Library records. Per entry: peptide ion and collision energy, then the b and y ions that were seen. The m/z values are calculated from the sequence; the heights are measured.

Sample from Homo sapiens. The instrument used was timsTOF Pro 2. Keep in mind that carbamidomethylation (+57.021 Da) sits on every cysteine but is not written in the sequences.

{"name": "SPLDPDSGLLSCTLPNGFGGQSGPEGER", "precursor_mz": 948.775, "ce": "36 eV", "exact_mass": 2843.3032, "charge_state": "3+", "moz": [1456.699,1343.615,1177.523,1120.502,1082.536,995.504,973.433,916.412,882.420,859.390,769.336,731.332,712.315,694.813,644.300,587.278,413.203,361.183], "abundance": [49,14,43,26,51,66,36,32,41,100,71,43,52,71,33,48,48,62], "label": ["b14","b13","y12","y11","b11","b10","y10","y9","b9","y8","b8","y7","b7","y14(2+)","y6","y5","b4","y3"]}

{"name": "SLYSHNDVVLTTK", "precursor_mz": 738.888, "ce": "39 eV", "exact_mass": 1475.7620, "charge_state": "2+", "moz": [1276.653,1229.616,1128.568,1113.590,1026.558,1015.484,916.416,889.499,817.348,775.456,702.321,660.429,588.278,561.361,462.292,349.208,248.160], "abundance": [70,37,52,58,10,79,54,74,57,43,41,100,81,57,18,89,92], "label": ["y11","b11","b10","y10","y9","b9","b8","y8","b7","y7","b6","y6","b5","y5","y4","y3","y2"]}

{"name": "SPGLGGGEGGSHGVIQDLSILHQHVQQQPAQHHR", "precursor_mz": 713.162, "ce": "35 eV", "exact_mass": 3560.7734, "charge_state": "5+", "moz": [1365.688,1256.668,1228.629,1207.133,1129.561,1086.562,1029.049,1001.502,972.507,928.991,873.444,872.449,856.380,853.411,815.907,753.353,747.377,745.385,683.348,655.305,648.332,631.810,614.818,577.295,565.284,525.734,469.241,449.237,412.219,373.196,355.198,312.178,242.114], "abundance": [11,23,12,6,10,19,16,15,37,32,11,31,23,28,26,20,15,100,37,7,14,10,20,34,23,5,19,22,14,21,21,17,25], "label": ["y11","y21(2+)","y10","y20(2+)","y9","y18(2+)","y17(2+)","y8","y16(2+)","y15(2+)","y7","y14(2+)","b11","b19(2+)","y13(2+)","b17(2+)","y12(2+)","y6","y11(2+)","b8","y5","b15(2+)","y10(2+)","y4","y9(2+)","b13(2+)","b6","y3","b5","y6(2+)","b4","y2","b3"]}

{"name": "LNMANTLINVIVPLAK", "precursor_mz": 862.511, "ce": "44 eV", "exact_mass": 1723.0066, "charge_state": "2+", "moz": [1294.809,1180.766,1084.582,1079.719,966.635,853.551,758.387,739.508,645.302,640.439,527.355,430.212,428.287,359.175,228.134,218.150], "abundance": [29,60,19,22,57,87,34,35,40,32,75,26,65,50,55,100], "label": ["y12","y11","b10","y10","y9","y8","b7","y7","b6","y6","y5","b4","y4","b3","b2","y2"]}

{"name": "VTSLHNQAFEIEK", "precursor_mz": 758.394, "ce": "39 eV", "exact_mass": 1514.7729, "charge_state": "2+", "moz": [1315.664,1127.548,1115.548,998.505,978.489,851.437,780.400,665.350,652.341,518.282], "abundance": [10,80,81,48,100,60,55,68,66,68], "label": ["y11","b10","y9","b9","y8","b8","b7","y5","b6","y4"]}

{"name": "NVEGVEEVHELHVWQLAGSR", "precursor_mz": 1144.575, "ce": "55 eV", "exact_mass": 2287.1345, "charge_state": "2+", "moz": [1471.718,1432.744,1295.686,1166.643,1122.506,1053.559,993.464,916.500,856.405,817.432,757.336,631.352,628.294,503.294,499.251,400.183,390.210], "abundance": [42,31,17,42,35,95,23,44,47,43,100,40,43,82,51,72,41], "label": ["b13","y12","y11","y10","b10","y9","b9","y8","b8","y7","b7","y6","b6","y5","b5","b4","y4"]}

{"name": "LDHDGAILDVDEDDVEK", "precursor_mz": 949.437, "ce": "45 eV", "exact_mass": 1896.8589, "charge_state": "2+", "moz": [1622.718,1417.669,1408.623,1289.611,1176.527,1164.553,1063.443,1049.526,950.458,948.416,849.347,835.431,734.320,722.347,609.263,605.278,490.251,481.204,375.224,366.177], "abundance": [4,22,26,18,34,23,20,20,31,30,30,22,55,100,38,56,52,46,20,31], "label": ["b15","y13","b13","y11","y10","b11","y9","b10","b9","y8","y7","b8","y6","b7","b6","y5","y4","b4","y3","b3"]}

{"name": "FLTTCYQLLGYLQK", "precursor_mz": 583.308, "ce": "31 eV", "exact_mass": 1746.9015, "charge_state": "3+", "moz": [962.567,834.508,721.424,608.340,362.207], "abundance": [38,75,94,76,100], "label": ["y8","y7","y6","y5","b3"]}

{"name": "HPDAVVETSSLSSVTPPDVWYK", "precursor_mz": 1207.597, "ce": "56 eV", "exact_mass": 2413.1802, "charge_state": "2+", "moz": [1510.738,1310.622,1278.636,1005.504,936.442,904.456,849.410,807.404,748.362,421.183], "abundance": [40,29,42,100,31,33,49,24,43,47], "label": ["b15","b13","y11","y8","b9","y7","b8","y6","b7","b4"]}

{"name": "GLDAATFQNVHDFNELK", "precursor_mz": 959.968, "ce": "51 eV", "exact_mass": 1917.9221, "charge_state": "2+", "moz": [1491.723,1416.654,1115.548,1017.500,1001.505,918.432,902.437,765.378,676.330,650.351,529.262,428.214,357.177,286.140], "abundance": [10,36,34,23,43,44,81,50,22,47,72,56,57,100], "label": ["y12","b13","y9","b10","y8","b9","y7","y6","b7","y5","b6","b5","b4","b3"]}

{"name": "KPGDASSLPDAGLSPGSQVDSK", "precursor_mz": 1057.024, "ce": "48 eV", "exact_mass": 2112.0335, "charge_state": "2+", "moz": [1074.543,1039.505,968.468,904.437,817.405,756.389,448.240,349.172], "abundance": [61,83,46,76,11,97,100,16], "label": ["y11","b11","b10","y9","y8","b8","y4","y3"]}